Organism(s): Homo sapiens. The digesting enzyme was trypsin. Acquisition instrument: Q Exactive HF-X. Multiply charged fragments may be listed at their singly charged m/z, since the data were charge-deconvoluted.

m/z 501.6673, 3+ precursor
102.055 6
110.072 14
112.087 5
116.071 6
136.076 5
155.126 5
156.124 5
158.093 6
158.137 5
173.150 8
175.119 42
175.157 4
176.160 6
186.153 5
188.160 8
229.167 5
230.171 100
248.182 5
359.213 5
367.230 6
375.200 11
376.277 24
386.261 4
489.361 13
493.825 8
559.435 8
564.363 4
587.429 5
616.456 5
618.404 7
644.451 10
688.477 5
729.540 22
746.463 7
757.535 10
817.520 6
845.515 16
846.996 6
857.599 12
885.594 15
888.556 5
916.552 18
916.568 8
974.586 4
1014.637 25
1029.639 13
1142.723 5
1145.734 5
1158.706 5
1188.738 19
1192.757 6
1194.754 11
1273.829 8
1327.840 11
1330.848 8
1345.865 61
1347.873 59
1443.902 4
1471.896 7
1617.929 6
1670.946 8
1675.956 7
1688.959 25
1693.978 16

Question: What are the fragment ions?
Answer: 376.277 = y1 +K[+229.1629], 489.361 = y2 +L, 618.404 = y3 +E, 746.463 = y4 +Q, 916.568 = y6 +GL, 587.429 = b1 +[+229.1629]-K[+229.1629], 644.451 = b2 +G, 757.535 = b3 +L, 885.594 = b4 +Q, 1014.637 = b5 +E, 564.363 = b6^2 +L, 559.435 = a1, 616.456 = a2, 729.540 = a3, 857.599 = a4, 102.055 = E immonium, 230.171 = tag ion

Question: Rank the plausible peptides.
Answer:
- [+229.1629]-K[+229.1629]GLQELK[+229.1629] [0.99]

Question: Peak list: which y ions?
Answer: y1, y2, y3, y4 and y6.

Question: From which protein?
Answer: Sepiapterin reductase (SPR, P35270), residues 220 to 226.